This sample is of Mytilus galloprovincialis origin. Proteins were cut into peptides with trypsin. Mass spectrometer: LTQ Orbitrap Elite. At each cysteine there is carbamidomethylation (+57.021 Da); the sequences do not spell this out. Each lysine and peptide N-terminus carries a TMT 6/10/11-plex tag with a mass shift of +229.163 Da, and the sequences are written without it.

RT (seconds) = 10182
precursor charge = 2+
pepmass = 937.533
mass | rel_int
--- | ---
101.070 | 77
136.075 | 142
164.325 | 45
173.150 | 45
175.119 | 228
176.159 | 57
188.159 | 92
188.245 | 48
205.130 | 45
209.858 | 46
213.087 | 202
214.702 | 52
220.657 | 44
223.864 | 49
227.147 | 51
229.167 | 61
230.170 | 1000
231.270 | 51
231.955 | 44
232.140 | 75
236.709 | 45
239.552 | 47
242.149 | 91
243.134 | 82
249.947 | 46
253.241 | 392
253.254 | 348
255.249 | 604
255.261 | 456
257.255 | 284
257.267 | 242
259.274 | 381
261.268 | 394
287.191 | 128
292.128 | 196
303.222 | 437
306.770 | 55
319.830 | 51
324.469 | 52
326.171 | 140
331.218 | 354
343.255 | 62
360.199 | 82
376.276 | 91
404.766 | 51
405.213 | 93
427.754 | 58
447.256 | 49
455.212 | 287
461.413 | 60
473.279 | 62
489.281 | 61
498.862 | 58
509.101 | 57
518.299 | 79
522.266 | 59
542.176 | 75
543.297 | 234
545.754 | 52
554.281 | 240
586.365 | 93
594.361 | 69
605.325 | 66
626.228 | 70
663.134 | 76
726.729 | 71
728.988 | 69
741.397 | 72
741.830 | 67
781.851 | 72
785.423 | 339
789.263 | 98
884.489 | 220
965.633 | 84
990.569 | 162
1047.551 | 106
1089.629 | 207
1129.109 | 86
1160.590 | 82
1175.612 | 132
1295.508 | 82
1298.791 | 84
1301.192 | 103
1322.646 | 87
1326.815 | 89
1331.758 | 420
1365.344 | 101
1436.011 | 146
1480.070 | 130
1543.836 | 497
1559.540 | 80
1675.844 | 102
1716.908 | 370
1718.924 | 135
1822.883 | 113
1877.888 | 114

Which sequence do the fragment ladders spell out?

The precursor at m/z 937.533, charge 2+, has a neutral mass of 1873.051 Da.

y ladder as read from the C-terminus, with water plus a proton (19.018) as the base:
y1 175.119: +156.101 = R
y2 232.140: +57.021 = G
y3 360.199: +128.059 = Q
y4 473.279: +113.080 = L/I
y5 586.365: +113.086 = L/I
y? 990.569: +404.204 = a gap (residues unknown)
y? 1089.629: +99.060 = V
y? 1331.758: +242.129 = a gap that may be E + L/I (this step gives no order)
y? 1543.836: +212.078 = a gap that may be D + P (this step gives no order)
Last y ion to MH+: 330.22 = T with the terminal +229.16

Start at 1.007 (a proton) and follow the b series from the N-terminus:
b1 331.218: +330.211 = T with the terminal +229.16
b3 543.297: +212.079 = a gap that may be D + P (this step gives no order)
b5 785.423: +242.126 = a gap that may be E + L/I (this step gives no order)
b6 884.489: +99.066 = V
b7 1047.551: +163.062 = Y
b8 1175.612: +128.061 = Q

Between the cleavages of b 1175.612 and y 586.365, by the precursor mass: 113.09 = L/I

Partial sequence: T[gap 212.079][gap 242.126]VYQLLLQGR. I and L are not distinguished.

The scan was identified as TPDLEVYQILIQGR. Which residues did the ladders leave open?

212.079 Da is PD, whose residues add up to 212.080.
242.126 Da is LE, whose residues add up to 242.127.
Whole peptide: calculated 1873.051 Da, measured 1873.051.

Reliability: very high, 99%
Peak annotations: 101.070 [imm(Q)], 136.075 [imm(Y)], 175.119 [y1], 230.170 [tag ion], 232.140 [y2], 303.222 [a1], 326.171 [PDL internal], 331.218 [b1], 360.199 [y3], 405.213 [YQI internal], 455.212 [PDLE internal], 473.279 [y4], 518.299 [YQIL internal], 543.297 [b3], 554.281 [PDLEV internal], 586.365 [y5], 785.423 [b5], 884.489 [b6], 990.569 [y8], 1047.551 [b7], 1089.629 [y9], 1175.612 [b8], 1331.758 [y11], 1543.836 [y13]